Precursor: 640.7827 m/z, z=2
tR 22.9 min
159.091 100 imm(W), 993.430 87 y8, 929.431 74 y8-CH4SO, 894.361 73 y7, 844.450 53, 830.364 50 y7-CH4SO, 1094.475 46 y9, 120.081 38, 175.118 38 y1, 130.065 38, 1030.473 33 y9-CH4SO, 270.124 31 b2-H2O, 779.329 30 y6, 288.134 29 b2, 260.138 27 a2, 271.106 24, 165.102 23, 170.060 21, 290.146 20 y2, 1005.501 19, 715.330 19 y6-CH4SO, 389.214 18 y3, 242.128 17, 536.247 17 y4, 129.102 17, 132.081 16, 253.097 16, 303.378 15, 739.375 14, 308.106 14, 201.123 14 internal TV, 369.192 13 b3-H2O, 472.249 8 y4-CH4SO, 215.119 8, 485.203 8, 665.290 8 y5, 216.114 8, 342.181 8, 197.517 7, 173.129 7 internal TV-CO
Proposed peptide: WTVDNEM[Oxidation]VDR [99%]
Modified residues: oxidation on M7
Chemical formula: C53H81N15O20S
Error: +0.4 ppm
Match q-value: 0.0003
From protein: BRICHOS domain-containing protein (AWC38_SpisGene12299, A0A2B4RZT0)
Organism: Stylophora pistillata
Neutral mass: 1279.551 Da
Order taken from the database: none

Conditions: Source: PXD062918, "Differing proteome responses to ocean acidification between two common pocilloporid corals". Organism(s): Stylophora pistillata. Proteins were subjected to digestion with trypsin. The data were collected using HCD fragmentation.